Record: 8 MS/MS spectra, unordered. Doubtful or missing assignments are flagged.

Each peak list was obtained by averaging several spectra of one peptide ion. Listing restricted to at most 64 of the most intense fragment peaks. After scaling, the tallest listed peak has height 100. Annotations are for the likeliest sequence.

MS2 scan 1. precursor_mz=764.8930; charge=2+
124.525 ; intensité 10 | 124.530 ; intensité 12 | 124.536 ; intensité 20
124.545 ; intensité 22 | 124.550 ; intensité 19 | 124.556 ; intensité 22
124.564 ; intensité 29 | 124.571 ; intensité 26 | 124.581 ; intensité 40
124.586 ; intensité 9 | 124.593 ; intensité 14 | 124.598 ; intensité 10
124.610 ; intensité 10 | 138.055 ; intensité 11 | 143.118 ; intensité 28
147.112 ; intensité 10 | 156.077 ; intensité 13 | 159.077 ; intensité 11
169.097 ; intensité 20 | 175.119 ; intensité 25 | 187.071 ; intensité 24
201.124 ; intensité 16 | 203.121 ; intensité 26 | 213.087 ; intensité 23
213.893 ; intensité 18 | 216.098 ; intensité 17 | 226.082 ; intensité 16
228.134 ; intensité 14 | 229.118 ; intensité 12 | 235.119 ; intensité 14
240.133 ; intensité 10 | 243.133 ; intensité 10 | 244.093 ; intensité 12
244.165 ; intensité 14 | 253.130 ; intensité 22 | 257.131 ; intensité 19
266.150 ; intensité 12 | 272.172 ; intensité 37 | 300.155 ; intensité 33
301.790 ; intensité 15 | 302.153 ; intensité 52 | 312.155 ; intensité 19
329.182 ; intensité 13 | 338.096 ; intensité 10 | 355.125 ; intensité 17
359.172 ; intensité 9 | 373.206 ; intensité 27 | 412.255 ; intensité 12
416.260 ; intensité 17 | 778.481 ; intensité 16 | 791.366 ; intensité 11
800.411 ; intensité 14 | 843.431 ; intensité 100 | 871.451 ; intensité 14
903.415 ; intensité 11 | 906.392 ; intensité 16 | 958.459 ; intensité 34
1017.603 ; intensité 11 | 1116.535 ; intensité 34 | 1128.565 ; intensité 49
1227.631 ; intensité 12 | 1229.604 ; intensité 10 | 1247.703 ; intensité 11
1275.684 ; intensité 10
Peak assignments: y(1) +R (175.119); y(4) +GLA (416.260); y(8) (843.431); y(9) +D (958.459); y(11) +GI (1128.565); y(12) +V (1227.631); b(3) +AVM (302.153); a(2) (143.118)
Leading candidate: AVMVGIDPQSDGLAR 0.90
Modifications: none | Intensity explained: 25% | Protein match: Acetaldehyde dehydrogenase (mhpF, P77580) | Protein's organism: Escherichia coli

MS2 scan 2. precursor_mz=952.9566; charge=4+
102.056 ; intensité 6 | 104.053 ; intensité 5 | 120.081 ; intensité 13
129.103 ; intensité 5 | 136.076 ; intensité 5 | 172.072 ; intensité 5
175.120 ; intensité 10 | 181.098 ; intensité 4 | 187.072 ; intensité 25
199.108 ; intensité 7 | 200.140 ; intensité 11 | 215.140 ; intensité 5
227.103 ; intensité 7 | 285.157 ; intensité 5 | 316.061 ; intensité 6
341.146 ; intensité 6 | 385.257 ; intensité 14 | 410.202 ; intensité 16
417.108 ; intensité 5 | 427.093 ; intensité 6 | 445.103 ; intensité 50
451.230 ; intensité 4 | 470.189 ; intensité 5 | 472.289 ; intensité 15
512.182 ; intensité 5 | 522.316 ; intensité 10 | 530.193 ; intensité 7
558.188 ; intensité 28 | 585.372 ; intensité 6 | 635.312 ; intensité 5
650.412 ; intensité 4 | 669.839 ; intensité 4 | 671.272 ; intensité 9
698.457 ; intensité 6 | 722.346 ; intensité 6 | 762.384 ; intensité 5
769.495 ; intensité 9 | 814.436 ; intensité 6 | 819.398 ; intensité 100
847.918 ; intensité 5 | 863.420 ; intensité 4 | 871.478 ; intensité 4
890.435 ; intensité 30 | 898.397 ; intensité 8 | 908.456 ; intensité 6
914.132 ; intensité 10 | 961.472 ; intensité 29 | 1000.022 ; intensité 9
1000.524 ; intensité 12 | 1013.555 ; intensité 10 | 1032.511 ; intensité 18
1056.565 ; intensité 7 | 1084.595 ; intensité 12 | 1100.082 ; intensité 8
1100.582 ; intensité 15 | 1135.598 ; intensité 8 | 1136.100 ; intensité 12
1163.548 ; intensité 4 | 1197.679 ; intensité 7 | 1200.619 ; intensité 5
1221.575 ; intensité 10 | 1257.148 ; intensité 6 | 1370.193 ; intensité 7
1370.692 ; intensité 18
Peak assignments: y(1) +R (175.120); y(3) +PL (385.257); y(4) +H (522.316); y(5) +K (650.412); y(8) +SFE (1013.555); y(9) +A (1084.595); y(10) +L (1197.679); y(14)++ (814.436); y(17)++ +EEL (1000.022); y(18)++ +I (1056.565); y(19)++ +S (1100.082); y(20)++ +A (1135.598); y(22)++ +NE (1257.148); y(24)++ +PE (1370.193); b(3) +C[Pyro-carbamidomethyl]DG (316.061); b(4) +E (445.103); b(5) +I (558.188); b(6) +I (671.272); b(8) +NI (898.397); b(4)-H2O (427.093); a(4) (417.108); a(5) (530.193); internal-NIG (285.157); internal-PEN (341.146); internal-PENE (470.189); immonium E (102.056); immonium M (104.053); immonium F (120.081); y(17)++ iso1 (1000.524); y(19)++ iso1 (1100.582); y(20)++ iso1 (1136.100); y(24)++ iso1 (1370.692)
Leading candidate: C[Pyro-carbamidomethyl]DGEIINIGN[Deamidated]PENEASIEELGEMLLASFEKHPLR 0.60; or C[Pyro-carbamidomethyl]DGEIINIGNPEN[Deamidated]EASIEELGEMLLASFEKHPLR 0.20; or C[Pyro-carbamidomethyl]DGEIIN[Deamidated]IGNPENEASIEELGEMLLASFEKHPLR 0.15
Protein match: Bifunctional polymyxin resistance protein ArnA (arnA, P77398) | Protein's organism: Escherichia coli

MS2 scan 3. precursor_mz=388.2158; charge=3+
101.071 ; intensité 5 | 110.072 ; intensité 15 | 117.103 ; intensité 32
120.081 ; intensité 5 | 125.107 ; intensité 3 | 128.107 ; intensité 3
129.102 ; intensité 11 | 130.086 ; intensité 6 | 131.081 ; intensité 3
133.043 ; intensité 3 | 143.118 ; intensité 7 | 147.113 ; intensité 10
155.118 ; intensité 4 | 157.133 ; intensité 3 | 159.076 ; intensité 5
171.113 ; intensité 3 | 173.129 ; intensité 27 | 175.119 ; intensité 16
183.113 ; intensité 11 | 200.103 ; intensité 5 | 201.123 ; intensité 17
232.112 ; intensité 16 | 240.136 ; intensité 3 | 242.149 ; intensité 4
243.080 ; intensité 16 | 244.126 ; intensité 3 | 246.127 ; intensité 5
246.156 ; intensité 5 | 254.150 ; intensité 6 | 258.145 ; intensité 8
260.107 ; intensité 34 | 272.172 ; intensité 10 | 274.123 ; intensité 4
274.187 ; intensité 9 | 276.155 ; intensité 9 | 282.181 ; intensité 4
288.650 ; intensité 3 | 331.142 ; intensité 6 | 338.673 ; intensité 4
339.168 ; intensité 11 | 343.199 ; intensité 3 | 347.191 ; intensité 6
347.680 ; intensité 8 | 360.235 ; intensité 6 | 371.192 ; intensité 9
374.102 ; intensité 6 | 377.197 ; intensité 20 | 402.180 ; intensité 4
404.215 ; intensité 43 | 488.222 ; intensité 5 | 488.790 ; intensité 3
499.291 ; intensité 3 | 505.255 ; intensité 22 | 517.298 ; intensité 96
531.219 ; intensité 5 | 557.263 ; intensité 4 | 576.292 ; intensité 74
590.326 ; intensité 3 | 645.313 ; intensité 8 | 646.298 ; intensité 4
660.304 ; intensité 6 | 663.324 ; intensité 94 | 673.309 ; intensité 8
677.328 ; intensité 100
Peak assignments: y(1) +R (175.119); y(3) +GK (360.235); y(8)++ (488.790); b(5) (557.263); y(3)-NH3 (343.199); a(2) (159.076); immonium F (120.081)
Leading candidate: DADRVFVGKR 0.90
Modifications: none | Intensity explained: 5% | Protein match: Siroheme synthase (cysG, P0AEA8) | Protein's organism: Escherichia coli

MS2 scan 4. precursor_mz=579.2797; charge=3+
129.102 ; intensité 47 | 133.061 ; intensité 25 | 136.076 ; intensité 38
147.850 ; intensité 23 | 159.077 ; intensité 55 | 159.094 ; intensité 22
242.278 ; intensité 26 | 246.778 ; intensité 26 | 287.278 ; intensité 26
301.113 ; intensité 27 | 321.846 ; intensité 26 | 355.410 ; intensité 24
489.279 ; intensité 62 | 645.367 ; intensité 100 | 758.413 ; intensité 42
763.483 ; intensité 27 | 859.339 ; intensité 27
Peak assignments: y(4) (489.279); y(6) +GV (645.367); b(3) +DAN (301.113); a(2) (159.077); immonium Y (136.076)
Leading candidate: DANYIAQN[Deamidated]AEGVTVNR 0.55; or anything else 0.45

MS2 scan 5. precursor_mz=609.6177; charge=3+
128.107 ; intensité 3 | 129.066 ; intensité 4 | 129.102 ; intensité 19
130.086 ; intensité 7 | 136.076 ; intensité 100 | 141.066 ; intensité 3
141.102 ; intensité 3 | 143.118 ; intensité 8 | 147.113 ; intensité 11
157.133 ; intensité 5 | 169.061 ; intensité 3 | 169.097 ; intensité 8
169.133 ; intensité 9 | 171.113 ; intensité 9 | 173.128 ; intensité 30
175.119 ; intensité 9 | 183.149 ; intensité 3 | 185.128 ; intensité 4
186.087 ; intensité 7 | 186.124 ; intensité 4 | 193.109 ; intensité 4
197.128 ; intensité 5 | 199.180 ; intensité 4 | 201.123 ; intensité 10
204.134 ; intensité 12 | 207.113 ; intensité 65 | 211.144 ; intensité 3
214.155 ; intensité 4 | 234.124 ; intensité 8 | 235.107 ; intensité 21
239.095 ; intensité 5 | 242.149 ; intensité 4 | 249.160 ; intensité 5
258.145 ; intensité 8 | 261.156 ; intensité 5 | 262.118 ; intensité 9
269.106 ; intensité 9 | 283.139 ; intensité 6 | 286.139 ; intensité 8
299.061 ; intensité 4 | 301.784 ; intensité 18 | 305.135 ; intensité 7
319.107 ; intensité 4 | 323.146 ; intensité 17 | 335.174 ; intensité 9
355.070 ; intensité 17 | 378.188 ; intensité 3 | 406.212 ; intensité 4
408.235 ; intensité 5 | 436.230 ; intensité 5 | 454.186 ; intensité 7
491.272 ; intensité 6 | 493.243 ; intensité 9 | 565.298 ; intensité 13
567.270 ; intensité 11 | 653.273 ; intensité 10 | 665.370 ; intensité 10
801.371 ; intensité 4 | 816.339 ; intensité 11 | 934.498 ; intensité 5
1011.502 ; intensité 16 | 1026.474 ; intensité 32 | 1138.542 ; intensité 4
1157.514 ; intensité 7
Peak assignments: y(1) +K (147.113); y(2) +G (204.134); y(3) +M (335.174); y(4) +A (406.212); y(5) +S (493.243); y(6) +C[Carbamidomethyl] (653.273); y(7) +Y (816.339); y(9) +PL (1026.474); y(10) +M (1157.514); b(2) +AY (235.107); b(7) (801.371); b(9) +PL (1011.502); y(1)-H2O (129.102); y(1)-NH3 (130.086); y(2)-H2O (186.124); a(2) (207.113); internal-IG-CO (143.118); internal-IG (171.113); internal-PL-CO (183.149); internal-GQ (186.087); internal-PL (211.144); internal-HM (269.106); internal-C[Carbamidomethyl]SA (319.107); internal-GQH (323.146); internal-IGQH (436.230); internal-GQHM (454.186); immonium Y (136.076)
Leading candidate: AYIGQHMPLYC[Carbamidomethyl]SAMGK 0.99
Modifications: carbamidomethylation on C11 | Intensity explained: 61% | Protein match: DNA-binding transcriptional repressor YiaJ (yiaJ, P37671) | Protein's organism: Escherichia coli

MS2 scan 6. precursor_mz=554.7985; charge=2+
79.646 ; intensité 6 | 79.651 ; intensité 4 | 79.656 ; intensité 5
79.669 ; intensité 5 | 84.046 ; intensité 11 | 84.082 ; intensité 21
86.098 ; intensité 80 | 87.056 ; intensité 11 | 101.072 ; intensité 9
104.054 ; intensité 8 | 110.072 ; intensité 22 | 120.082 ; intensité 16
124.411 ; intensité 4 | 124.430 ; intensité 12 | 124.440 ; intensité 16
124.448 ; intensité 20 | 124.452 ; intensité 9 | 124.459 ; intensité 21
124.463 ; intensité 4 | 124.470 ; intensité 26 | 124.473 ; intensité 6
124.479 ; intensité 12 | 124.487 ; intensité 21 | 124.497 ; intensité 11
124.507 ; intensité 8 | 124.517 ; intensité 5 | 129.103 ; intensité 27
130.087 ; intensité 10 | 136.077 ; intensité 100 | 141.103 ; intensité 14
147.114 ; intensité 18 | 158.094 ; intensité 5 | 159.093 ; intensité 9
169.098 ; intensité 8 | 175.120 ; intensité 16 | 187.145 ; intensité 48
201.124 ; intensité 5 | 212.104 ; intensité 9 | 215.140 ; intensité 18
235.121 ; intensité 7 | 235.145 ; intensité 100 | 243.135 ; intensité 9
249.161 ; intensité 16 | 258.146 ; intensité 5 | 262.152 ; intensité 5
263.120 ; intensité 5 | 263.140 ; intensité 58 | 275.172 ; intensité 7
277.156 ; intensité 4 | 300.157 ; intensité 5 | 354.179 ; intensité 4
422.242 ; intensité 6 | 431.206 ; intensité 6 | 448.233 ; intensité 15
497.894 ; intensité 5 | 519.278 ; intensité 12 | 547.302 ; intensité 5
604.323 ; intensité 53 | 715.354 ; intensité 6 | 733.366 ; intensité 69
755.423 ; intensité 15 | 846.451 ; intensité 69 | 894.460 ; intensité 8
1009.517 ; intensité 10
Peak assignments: y(1) +K (147.114); y(2) +Q (275.172); y(3) +F (422.242); y(6) +PHV (755.423); y(9)++ +PNA (519.278); b(2) +AP (169.098); b(4) +NA (354.179); y(1)-H2O (129.103); y(1)-NH3 (130.087); y(2)-NH3 (258.146); a(2) (141.103); immonium Q-NH3 (84.046); immonium K-NH3 (84.082); immonium N (87.056); immonium Q (101.072); immonium H (110.072); immonium F (120.082)
Leading candidate: APNAPHVFQK 0.90
Modifications: none | Intensity explained: 19% | Protein match: Protein-export protein SecB (secB, P0AG86) | Protein's organism: Escherichia coli

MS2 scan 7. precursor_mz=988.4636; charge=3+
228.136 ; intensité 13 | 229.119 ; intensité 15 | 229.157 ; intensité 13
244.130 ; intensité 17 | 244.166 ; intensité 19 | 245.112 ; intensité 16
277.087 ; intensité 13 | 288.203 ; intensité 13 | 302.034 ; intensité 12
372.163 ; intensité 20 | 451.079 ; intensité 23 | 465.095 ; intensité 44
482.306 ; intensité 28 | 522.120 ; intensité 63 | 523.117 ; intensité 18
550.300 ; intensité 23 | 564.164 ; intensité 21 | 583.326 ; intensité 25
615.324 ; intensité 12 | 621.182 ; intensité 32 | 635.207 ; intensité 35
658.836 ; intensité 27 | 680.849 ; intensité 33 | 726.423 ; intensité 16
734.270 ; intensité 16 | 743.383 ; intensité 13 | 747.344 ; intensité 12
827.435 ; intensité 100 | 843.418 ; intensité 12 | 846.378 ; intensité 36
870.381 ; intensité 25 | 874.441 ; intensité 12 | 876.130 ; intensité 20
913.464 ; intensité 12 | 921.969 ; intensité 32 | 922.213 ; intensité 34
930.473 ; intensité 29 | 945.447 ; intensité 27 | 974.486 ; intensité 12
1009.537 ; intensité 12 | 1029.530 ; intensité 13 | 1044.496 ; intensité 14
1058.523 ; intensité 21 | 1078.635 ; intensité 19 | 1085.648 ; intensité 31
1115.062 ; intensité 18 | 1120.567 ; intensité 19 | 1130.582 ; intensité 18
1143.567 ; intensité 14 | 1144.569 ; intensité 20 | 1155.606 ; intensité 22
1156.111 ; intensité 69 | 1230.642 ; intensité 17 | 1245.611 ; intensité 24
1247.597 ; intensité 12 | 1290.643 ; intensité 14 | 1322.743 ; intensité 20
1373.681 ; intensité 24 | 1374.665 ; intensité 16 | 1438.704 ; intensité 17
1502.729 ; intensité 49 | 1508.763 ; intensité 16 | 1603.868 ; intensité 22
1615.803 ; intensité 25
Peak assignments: y(2) +PK (244.166); y(5) +FSH (615.324); y(7) +EV (843.418); y(8) +S (930.473); y(9) +V (1029.530); y(10) +T (1130.582); y(11) +D (1245.611); y(12) +Q (1373.681); y(13) +E (1502.729); y(14) +I (1615.803); y(19)++ (1058.523); y(20)++ +I (1115.062); y(8)-NH3 (913.464); y(21)-H2O++ (1155.606); y(21)-NH3++ (1156.111); internal-FSH (372.163); y(12) iso1 (1374.665)
Leading candidate: C[Carbamidomethyl]DC[Carbamidomethyl]VTVISNGELIEQDTVSEVFSHPK 0.90
Modifications: carbamidomethylation on C1 and carbamidomethylation on C3 | Intensity explained: 27%

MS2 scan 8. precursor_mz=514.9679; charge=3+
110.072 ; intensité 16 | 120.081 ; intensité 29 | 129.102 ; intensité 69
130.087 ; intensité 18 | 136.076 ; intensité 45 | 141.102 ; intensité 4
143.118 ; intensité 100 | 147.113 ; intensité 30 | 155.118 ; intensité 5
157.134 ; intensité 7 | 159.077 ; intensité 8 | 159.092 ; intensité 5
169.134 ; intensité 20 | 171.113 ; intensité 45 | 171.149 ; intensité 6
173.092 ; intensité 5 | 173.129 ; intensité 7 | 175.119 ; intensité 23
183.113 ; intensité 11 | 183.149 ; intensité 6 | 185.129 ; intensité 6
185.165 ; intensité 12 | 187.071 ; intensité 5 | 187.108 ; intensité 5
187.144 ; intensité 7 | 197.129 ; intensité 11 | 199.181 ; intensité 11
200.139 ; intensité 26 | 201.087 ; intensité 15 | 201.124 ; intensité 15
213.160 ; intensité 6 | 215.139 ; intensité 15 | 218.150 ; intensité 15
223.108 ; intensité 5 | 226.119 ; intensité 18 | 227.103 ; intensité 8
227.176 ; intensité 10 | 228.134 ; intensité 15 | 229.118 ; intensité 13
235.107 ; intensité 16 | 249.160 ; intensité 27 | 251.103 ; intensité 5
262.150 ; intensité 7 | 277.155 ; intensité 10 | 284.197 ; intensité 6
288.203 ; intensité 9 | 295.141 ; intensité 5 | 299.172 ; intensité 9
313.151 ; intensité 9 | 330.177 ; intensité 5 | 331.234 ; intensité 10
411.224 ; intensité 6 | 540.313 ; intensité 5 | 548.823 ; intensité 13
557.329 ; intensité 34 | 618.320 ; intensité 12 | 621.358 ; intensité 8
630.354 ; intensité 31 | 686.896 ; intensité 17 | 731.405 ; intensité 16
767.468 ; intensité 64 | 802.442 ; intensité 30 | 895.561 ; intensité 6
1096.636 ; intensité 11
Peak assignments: y(1) +K (147.113); y(2) +A (218.150); y(3) +L (331.234); y(5) +PE (557.329); y(7) +PL (767.468); y(8) +K (895.561); y(10) +SN (1096.636); y(10)++ (548.823); y(11)++ +Y (630.354); y(12)++ +I (686.896); b(2) +AV (171.113); b(3) +I (284.197); y(1)-H2O (129.102); y(1)-NH3 (130.087); y(2)-H2O (200.139); y(2)-NH3 (201.124); a(2) (143.118); internal-LA-CO (157.134); internal-LA (185.129); internal-VI-CO (185.165); internal-VI (213.160); internal-YS-CO (223.108); internal-PE (227.103); internal-IY-CO (249.160); internal-YS (251.103); internal-IY (277.155); internal-SNK (330.177); internal-PELA (411.224); internal-PLPELA (621.358); immonium Y (136.076)
Leading candidate: AVIYSNKPLPELAK 0.99
Modifications: none | Intensity explained: 63% | Protein match: Protease 3 (ptrA, P05458) | Protein's organism: Escherichia coli

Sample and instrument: Sample: Escherichia coli. MS/MS fragmentation: HCD.